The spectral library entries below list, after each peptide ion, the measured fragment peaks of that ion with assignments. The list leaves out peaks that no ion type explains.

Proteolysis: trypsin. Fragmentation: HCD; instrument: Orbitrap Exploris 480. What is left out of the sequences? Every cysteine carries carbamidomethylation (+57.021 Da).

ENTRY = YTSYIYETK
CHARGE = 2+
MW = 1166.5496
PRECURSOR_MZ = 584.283
[129.102, 25] y1-H2O,
[130.086, 6] y1-NH3,
[136.076, 100] immonium Y,
[147.113, 14] y1,
[223.108, 5] internal SY-CO,
[237.123, 46] a2,
[248.160, 15] y2,
[251.103, 6] internal SY,
[265.118, 16] b2,
[334.140, 8] b3-H2O,
[359.193, 6] y3-H2O,
[364.187, 6] internal SYI,
[377.203, 6] y3,
[540.266, 22] y4,
[653.353, 15] y5,
[816.414, 13] y6,
[903.446, 53] y7,
[1004.493, 20] y8
END
Confidence in the match: confident, 99%

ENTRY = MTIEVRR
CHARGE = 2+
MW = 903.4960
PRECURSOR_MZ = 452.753
[102.055, 14] immonium E,
[104.053, 72] immonium M,
[112.087, 21] immonium R-NH3,
[175.119, 100] y1,
[205.100, 40] a2,
[215.084, 14] b2-H2O,
[233.095, 39] b2,
[336.711, 29] y5 2+,
[387.236, 54] y6 2+,
[430.293, 14] y3,
[443.751, 42] precursor-H2O 2+,
[542.306, 32] y4-NH3,
[559.333, 22] y4,
[655.389, 42] y5-NH3,
[672.414, 26] y5,
[730.395, 25] b6,
[756.439, 38] y6-NH3,
[773.467, 21] y6
END
Confidence in the match: probable, 90%

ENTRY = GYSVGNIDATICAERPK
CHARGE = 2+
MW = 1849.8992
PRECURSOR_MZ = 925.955
[136.076, 7] immonium Y,
[193.097, 17] a2,
[221.092, 18] b2,
[244.165, 16] y2,
[290.113, 29] b3-H2O,
[308.124, 32] b3,
[389.182, 15] b4-H2O,
[400.267, 21] y3,
[529.310, 9] y4,
[561.230, 12] b6-NH3,
[600.347, 14] y5,
[674.315, 16] b7-NH3,
[691.343, 12] b7,
[694.350, 7] y12 2+,
[722.863, 25] y13 2+,
[760.376, 39] y6,
[772.398, 18] y14 2+,
[807.397, 7] y15-NH3 2+,
[815.913, 27] y15 2+,
[873.458, 23] y7,
[916.955, 17] precursor-H2O 2+,
[917.446, 52] precursor-NH3 2+,
[974.509, 34] y8,
[1045.545, 43] y9,
[1143.555, 7] y10-NH3,
[1160.573, 100] y10,
[1273.657, 28] y11,
[1387.697, 19] y12,
[1427.690, 7] y13-NH3,
[1444.722, 57] y13
END
Confidence in the match: confident, 99%

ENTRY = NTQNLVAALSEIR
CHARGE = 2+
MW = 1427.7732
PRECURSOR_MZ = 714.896
[101.071, 30] immonium Q,
[173.128, 12] internal LS-CO,
[175.119, 16] y1,
[188.103, 12] a2,
[201.123, 13] internal LS,
[216.098, 16] b2,
[458.196, 16] b4,
[504.276, 16] y4,
[554.257, 12] b5-NH3,
[571.284, 21] b5,
[617.363, 19] y5,
[688.398, 37] y6,
[759.436, 100] y7,
[858.505, 94] y8,
[971.593, 27] y9,
[1085.632, 49] y10,
[1213.692, 16] y11
END
Confidence in the match: confident, 99%